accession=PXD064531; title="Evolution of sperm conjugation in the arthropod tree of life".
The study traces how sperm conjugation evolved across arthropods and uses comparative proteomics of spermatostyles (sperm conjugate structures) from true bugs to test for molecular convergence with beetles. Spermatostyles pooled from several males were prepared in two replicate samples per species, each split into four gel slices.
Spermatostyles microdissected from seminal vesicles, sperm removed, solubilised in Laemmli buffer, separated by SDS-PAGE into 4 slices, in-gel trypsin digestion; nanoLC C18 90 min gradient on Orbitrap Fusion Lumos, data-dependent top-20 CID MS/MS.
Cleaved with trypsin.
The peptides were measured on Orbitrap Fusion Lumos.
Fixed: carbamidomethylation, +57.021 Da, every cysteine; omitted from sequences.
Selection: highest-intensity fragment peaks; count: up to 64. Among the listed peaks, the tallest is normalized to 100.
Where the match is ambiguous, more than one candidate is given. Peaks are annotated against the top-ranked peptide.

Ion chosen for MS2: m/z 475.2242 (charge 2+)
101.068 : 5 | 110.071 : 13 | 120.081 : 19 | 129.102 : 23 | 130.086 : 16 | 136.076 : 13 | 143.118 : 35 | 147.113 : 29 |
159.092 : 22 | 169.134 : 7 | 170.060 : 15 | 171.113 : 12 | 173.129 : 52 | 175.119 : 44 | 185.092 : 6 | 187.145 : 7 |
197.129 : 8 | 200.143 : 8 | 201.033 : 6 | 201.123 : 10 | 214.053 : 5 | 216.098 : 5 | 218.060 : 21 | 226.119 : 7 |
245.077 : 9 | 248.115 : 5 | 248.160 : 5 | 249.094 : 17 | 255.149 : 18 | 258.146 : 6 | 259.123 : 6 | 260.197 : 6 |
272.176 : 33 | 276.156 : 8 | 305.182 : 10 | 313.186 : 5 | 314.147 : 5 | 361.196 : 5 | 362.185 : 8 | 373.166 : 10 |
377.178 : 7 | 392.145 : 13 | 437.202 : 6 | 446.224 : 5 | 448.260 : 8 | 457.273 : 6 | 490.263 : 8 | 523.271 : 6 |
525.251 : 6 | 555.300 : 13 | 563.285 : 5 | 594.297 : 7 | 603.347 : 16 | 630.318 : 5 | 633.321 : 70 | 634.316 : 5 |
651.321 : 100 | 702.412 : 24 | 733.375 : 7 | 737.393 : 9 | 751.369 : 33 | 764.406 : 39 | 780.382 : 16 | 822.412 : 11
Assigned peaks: {"175.119": "y1", "218.060": "b2", "437.202": "y3", "633.321": "y5"}
Best match: GCVPVMMR (confidence 0.90)
Formula: C38H68N12O10S3
Mass error: -0.5 ppm
Intensity explained: 15%
Cleavages seen: 4 of 7
Neutral mass: 948.434 Da